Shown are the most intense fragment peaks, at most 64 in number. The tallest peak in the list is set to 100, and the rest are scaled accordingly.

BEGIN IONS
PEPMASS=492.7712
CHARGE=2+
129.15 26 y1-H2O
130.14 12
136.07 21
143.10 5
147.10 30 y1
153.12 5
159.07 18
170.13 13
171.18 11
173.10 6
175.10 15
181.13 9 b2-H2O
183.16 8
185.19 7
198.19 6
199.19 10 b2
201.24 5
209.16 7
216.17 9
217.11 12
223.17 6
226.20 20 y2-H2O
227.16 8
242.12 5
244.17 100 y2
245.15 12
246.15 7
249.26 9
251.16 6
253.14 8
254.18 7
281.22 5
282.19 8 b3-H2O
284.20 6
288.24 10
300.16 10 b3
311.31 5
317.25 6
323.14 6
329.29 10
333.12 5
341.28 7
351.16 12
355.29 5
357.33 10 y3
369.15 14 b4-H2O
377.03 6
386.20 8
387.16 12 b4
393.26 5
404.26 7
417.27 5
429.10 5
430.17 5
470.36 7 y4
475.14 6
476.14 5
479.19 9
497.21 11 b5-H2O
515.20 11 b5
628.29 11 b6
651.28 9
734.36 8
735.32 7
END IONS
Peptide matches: {"[-17.0265]-QSTSQLIPK": "99%"}
Chemical formula: C43H73N11O15; Theoretical neutral mass: 983.5288 Da; Precursor error: -0.9 ppm; Intensity explained: 42%; Bonds covered: 7 of 8; Source protein: Son of sevenless homolog 1 (Sos1, Q62245); Position in protein: 1282-1290

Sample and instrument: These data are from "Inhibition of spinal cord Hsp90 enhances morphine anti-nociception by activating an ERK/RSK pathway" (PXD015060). Sample from Mus musculus. Sample details: material: spinal cord lysate; extract: SDS-PAGE gel slice, in-gel trypsin digest. Source instrument: Orbitrap Fusion Lumos. MS2 resolution: low (0.5 m/z tolerance).